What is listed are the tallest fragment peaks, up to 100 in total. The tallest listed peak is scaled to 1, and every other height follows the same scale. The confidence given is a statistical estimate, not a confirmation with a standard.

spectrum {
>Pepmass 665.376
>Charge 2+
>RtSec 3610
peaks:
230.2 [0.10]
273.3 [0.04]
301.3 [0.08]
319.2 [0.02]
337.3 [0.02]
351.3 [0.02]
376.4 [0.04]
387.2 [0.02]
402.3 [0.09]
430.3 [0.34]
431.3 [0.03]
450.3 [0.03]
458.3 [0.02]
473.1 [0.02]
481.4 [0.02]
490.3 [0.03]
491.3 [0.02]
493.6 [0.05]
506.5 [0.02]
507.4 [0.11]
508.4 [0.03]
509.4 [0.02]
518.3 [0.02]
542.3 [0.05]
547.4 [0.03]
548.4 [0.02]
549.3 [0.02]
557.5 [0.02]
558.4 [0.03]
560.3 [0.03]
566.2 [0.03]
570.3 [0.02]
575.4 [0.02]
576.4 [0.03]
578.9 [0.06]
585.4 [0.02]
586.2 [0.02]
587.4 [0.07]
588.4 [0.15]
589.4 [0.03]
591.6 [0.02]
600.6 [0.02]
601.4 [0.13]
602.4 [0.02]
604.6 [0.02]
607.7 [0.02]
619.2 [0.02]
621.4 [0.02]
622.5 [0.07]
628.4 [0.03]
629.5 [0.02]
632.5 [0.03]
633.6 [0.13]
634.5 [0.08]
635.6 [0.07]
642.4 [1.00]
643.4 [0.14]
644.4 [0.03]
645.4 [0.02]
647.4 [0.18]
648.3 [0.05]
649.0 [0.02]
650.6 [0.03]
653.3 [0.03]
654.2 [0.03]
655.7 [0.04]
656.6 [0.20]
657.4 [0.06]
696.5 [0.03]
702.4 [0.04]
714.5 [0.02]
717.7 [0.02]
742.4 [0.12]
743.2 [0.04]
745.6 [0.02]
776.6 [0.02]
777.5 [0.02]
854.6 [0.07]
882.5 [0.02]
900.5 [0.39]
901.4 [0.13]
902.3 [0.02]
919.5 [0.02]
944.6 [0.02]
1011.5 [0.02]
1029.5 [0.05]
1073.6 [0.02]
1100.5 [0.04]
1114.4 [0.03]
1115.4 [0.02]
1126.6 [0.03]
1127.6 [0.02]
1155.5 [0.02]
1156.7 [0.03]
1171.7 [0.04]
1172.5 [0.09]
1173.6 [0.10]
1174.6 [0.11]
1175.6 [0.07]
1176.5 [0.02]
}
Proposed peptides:
1. (tmt)-AEPTNPS(fo)K(tmt)	strong, 90%
Cleavages seen: 5 of 7
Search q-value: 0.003
From protein: Apoptosis-associated speck-like protein containing a CARD (PYCARD, Q9ULZ3)
Location: 151-158
Measured neutral mass: 1328.737 Da
Order not fixed by the main ion series: P3-T4, P6-S7
Explained peaks: 376.4 [y1 +K(tmt)]; 588.4 [y3 +PS(fo)]; 702.4 [y4 +N]; 900.5 [y6 +PT]; 1029.5 [y7 +E]; 301.3 [b1 +(tmt)-A]; 430.3 [b2 +E]; 628.4 [b4 +PT]; 742.4 [b5 +N]; 273.3 [a1]; 402.3 [a2 or y5^2]; 656.6 [p-H2O^2]; 431.3 [b2+i]; 589.4 [y3+i]; 743.2 [b5+i]; 901.4 [y6+i]

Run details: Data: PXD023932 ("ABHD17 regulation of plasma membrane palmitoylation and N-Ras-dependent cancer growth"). Origin (species): Homo sapiens. Conditions of this sample: strain: OCI-AML3; material: cells. Digested with trypsin. Dissociation method: CID. Low-resolution MS/MS; allow 0.5 m/z on fragment masses.